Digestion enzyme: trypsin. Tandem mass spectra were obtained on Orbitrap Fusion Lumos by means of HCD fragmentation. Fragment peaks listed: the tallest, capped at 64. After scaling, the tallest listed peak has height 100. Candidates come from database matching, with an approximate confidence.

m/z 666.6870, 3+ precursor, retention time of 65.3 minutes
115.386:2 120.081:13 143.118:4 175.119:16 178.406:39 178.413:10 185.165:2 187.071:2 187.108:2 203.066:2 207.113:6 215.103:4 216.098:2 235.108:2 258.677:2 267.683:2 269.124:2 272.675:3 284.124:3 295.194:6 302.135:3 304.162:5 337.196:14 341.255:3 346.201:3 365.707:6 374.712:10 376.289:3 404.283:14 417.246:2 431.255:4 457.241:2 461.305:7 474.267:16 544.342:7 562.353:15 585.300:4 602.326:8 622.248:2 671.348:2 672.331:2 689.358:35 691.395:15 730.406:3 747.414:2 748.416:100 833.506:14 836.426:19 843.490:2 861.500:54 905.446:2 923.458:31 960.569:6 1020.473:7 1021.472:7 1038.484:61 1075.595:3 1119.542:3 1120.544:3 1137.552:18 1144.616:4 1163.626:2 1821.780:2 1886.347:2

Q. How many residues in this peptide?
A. A total of 16 residues.

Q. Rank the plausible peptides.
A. [TMTpro]-VGTEGLVDSFSQGLER
Match probability: 0.99

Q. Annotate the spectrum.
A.
| m/z | ion |
|---|---|
| 748.416 | b5 |
| 1038.484 | y9 |
| 861.500 | b6 |
| 689.358 | y6 |
| 923.458 | y8 |
| 836.426 | y7 |
| 1137.552 | y10 |
| 474.267 | y4 |
| 175.119 | y1 |
| 691.395 | b4 |
| 562.353 | b3 |
| 833.506 | a6 |
| 404.283 | b1 |
| 120.081 | imm(F) |
| 602.326 | y5 |
| 544.342 | b3-H2O |
| 461.305 | b2 |
| 1021.472 | y9-H2O isotope |
| 1020.473 | y9-H2O |
| 960.569 | b7 |
| 207.113 | internal-SF-CO |
| 304.162 | y2 |
| 215.103 | internal-VD |
| 1144.616 | b9-H2O |
| 585.300 | y5-NH3 |
| 284.124 | internal-VDS-H2O |
| 730.406 | b5-H2O |
| 1075.595 | b8 |
| 1120.544 | y10-H2O isotope |
| 376.289 | a1 |
| 1119.542 | y10-H2O |
| 302.135 | internal-VDS |
| 905.446 | y8-H2O |
| 235.108 | internal-SF |
| 417.246 | y3 |
| 843.490 | b6-H2O |
| 203.066 | internal-DS |
| 457.241 | y4-NH3 |
| 187.071 | internal-EG |
| 187.108 | internal-VD-CO |
| 216.098 | internal-SQ |
| 672.331 | y6-NH3 |
| 671.348 | y6-H2O |

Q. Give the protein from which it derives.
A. Serine/threonine-protein phosphatase 6 regulatory subunit 2 (PPP6R2, O75170), residues 281 to 296.

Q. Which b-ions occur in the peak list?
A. b1, b2, b3, b4, b5, b6, b7 and b8.